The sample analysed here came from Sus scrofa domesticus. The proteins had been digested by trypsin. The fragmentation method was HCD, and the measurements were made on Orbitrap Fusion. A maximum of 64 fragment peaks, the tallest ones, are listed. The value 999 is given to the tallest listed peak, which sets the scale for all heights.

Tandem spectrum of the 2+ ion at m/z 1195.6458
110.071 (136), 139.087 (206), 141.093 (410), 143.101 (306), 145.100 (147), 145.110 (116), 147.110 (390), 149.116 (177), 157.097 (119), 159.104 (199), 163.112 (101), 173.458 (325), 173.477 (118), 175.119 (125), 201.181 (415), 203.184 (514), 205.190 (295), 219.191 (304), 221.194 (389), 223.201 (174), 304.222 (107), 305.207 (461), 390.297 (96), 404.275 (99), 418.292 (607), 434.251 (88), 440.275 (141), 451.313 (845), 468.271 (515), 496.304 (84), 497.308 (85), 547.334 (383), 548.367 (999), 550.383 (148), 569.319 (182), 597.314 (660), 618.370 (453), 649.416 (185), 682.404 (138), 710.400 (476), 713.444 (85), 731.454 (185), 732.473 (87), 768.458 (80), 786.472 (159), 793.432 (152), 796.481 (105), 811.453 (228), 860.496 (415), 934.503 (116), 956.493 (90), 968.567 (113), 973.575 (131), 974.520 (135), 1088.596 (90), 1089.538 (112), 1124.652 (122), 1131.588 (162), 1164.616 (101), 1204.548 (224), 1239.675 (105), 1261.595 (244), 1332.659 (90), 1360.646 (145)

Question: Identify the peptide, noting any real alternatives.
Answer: [iTRAQ8plex]-LEALELNEC[Carbamidomethyl]IDHTPK[iTRAQ8plex] - 99%

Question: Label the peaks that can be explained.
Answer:
ion	m/z
y(1)	451.313
y(2)	548.367
y(3)	649.416
y(4)	786.472
b(1)	418.292
b(2)	547.334
b(3)	618.370
b(4)	731.454
b(5)	860.496
b(6)	973.575
y(4)-H2O	768.458
b(4)-H2O	713.444
a(1)	390.297
imm. H	110.071
intact tag	305.207

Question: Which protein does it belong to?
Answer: Glutathione S-transferase omega-1 (GSTO1, Q9N1F5), residues 184 to 198 (not unique: other genes encoding it, 3).

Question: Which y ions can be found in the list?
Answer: y1, y2, y3 and y4.